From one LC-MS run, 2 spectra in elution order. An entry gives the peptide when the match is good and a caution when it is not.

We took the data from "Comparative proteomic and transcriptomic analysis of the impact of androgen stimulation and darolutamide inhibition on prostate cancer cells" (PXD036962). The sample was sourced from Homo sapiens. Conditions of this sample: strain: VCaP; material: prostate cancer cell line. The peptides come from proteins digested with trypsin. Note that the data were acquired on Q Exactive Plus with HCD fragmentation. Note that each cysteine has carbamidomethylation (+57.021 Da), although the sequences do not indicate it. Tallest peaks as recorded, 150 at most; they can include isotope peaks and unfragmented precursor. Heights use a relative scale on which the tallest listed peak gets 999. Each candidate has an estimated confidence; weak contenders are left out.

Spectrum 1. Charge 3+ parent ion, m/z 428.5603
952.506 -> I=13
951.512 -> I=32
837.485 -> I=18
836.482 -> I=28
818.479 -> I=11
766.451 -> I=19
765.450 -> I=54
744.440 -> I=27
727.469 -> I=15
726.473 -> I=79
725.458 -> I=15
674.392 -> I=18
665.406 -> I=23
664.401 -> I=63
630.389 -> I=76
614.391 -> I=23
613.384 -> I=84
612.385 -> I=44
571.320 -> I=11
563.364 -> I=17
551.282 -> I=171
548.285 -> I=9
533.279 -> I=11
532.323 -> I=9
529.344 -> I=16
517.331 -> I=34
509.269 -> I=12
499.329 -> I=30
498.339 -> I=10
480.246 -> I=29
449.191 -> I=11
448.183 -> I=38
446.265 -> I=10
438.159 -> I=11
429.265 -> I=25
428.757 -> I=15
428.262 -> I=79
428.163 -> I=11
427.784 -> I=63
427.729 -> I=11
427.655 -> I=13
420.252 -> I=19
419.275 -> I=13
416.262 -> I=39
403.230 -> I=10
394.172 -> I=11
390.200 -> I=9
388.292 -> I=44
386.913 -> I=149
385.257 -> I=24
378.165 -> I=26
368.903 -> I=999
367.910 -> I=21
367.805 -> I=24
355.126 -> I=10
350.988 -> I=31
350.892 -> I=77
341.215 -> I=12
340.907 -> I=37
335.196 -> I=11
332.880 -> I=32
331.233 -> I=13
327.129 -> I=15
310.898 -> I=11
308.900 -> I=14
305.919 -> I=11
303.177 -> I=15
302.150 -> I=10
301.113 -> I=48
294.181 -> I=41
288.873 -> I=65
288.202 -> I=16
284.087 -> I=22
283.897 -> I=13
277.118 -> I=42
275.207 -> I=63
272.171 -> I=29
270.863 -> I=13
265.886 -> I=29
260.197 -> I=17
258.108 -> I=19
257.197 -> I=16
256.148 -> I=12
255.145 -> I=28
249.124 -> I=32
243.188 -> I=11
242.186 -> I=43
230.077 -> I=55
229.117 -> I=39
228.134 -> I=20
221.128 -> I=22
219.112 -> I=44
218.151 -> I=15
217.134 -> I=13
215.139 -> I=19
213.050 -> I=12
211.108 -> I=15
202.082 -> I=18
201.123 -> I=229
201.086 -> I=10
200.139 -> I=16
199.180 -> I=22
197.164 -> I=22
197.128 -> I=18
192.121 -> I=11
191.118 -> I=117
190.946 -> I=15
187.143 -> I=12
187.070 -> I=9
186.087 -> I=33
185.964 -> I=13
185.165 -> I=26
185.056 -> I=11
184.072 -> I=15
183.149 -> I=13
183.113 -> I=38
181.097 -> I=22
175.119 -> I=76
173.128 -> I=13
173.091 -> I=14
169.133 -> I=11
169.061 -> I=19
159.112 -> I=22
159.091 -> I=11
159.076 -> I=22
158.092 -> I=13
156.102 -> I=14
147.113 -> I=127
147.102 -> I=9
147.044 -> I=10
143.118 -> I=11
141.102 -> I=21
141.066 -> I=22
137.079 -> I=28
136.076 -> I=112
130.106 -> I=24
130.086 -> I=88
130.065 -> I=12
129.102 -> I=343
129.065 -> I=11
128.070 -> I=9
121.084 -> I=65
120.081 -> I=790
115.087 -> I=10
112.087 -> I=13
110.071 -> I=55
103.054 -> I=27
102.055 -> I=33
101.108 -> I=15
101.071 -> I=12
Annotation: no assignments
Peptide: no confident match

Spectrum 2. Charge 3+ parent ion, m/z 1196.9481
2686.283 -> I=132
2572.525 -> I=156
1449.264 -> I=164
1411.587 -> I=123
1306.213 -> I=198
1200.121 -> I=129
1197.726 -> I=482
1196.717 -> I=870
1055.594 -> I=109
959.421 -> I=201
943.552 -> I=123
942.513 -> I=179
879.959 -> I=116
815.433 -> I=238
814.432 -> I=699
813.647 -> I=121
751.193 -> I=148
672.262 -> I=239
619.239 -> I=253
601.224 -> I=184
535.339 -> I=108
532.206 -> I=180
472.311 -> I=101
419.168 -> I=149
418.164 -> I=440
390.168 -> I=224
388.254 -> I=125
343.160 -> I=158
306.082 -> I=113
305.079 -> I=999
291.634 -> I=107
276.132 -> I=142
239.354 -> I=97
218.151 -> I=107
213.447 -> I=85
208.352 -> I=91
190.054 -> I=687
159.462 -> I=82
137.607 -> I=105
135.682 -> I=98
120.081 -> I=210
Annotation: no assignments
Peptide: none found